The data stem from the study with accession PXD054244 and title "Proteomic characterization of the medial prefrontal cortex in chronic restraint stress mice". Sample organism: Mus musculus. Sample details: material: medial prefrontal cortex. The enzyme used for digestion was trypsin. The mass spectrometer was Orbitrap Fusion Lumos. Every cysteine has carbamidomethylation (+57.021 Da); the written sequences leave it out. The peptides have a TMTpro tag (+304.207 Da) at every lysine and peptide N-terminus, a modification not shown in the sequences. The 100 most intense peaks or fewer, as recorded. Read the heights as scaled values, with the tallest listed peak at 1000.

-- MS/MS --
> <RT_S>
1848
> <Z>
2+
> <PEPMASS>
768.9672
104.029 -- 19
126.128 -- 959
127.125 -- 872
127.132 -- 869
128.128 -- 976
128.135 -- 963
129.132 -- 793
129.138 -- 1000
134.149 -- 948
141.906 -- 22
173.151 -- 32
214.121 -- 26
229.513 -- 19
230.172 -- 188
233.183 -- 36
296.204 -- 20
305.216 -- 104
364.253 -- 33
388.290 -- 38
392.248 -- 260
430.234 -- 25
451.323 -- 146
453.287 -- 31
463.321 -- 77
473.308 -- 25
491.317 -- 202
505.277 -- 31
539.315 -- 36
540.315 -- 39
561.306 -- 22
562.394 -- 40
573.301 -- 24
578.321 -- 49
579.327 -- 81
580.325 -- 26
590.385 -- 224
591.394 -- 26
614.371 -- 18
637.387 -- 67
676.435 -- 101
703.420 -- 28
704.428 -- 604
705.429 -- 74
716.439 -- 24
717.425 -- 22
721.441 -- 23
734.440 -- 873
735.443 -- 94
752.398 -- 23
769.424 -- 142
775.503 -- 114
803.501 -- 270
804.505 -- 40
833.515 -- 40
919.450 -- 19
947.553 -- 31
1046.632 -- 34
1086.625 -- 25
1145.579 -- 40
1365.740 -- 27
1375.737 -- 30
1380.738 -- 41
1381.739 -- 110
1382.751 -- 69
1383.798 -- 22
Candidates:
- SVVNVPGEK, 0.99
Modifications: only the fixed ones
Molecular formula: C56[13C]14H119N13[15N]4O20
Mass error: +2.0 ppm
Explained intensity: 89%
Backbone bonds with an ion: 7 of 8
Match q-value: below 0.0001
Species: Mus musculus
Fragment matches: 451.323 y1, 637.387 y3, 734.440 y4, 833.515 y5, 947.553 y6, 1046.632 y7, 392.248 b1, 491.317 b2, 590.385 b3, 704.428 b4, 803.501 b5, 1086.625 b8, 716.439 y4-H2O, 473.308 b2-H2O, 364.253 a1, 463.321 a2, 562.394 a3, 676.435 a4, 775.503 a5, 214.121 internal VN, 305.216 cleaved tag, 126.128 tag reporter, 127.125 tag reporter, 127.132 tag reporter, 128.128 tag reporter, 128.135 tag reporter, 129.132 tag reporter, 129.138 tag reporter, 134.149 tag reporter, 705.429 b4 iso1, 735.443 y4 iso1, 804.505 b5 iso1